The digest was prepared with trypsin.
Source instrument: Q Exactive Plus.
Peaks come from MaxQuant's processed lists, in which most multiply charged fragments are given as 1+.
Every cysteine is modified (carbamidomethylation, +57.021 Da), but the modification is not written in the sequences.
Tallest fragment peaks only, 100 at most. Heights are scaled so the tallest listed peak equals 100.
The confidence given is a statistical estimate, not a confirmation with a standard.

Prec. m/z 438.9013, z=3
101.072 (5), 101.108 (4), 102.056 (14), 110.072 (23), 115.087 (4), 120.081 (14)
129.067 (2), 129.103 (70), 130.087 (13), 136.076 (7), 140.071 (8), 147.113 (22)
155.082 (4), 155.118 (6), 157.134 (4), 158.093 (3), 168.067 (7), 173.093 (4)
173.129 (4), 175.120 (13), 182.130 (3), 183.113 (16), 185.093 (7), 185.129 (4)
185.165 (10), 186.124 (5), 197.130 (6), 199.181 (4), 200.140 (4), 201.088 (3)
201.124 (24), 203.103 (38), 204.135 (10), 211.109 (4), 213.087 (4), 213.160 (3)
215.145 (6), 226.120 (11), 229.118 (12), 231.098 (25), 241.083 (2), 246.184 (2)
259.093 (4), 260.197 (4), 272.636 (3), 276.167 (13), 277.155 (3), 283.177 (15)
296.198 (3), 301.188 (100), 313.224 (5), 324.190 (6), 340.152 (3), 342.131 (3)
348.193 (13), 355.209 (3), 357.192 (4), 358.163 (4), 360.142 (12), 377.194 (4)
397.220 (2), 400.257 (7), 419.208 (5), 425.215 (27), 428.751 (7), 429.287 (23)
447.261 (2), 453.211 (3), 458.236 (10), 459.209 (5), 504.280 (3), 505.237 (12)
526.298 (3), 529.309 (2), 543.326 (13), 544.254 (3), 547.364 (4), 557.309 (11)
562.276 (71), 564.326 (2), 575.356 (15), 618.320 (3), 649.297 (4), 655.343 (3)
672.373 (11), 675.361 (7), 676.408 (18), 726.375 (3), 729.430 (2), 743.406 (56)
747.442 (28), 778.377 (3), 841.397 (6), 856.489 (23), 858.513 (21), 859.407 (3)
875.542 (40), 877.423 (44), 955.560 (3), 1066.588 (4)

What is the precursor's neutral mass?
By the relation M = (m/z − 1.00728) × 3, M is 1313.682 Da.

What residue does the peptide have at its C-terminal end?
Lysine (K)

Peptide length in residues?
Its length is 12 residues.

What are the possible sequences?
TEEVIAENPGKK
Assignment confidence: 0.98

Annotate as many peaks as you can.
129.103 [y1-H2O], 743.406 [y7], 203.103 [a2], 231.098 [b2], 429.287 [y4], 856.489 [y8], 147.113 [y1], 283.177 [int. PGK], 102.056 [Imm-E], 543.326 [y5], 130.087 [y1-NH3], 360.142 [b3], 672.373 [y6], 428.751 [y8++], 215.145 [y4++], 459.209 [b4], 1066.588 [y10-H2O], 101.108 [Imm-K], 213.087 [b2-H2O], 358.163 [int. EEV], 526.298 [y5-NH3], 340.152 [int. EEV-H2O], 342.131 [b3-H2O], 955.560 [y9], 655.343 [y6-NH3], 726.375 [y7-NH3], 397.220 [int. NPGK]

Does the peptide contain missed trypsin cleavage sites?
Missed cleavages: 1; C-terminal to K11.

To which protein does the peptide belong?
6-phosphogluconate dehydrogenase, decarboxylating (DP202_25865, A0A330G227), residues 39 to 50 (shared; other genes: 4).

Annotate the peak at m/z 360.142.
The peak at m/z 360.142 belongs to b3, i.e. the first 3 residues (TEE), charge 1+.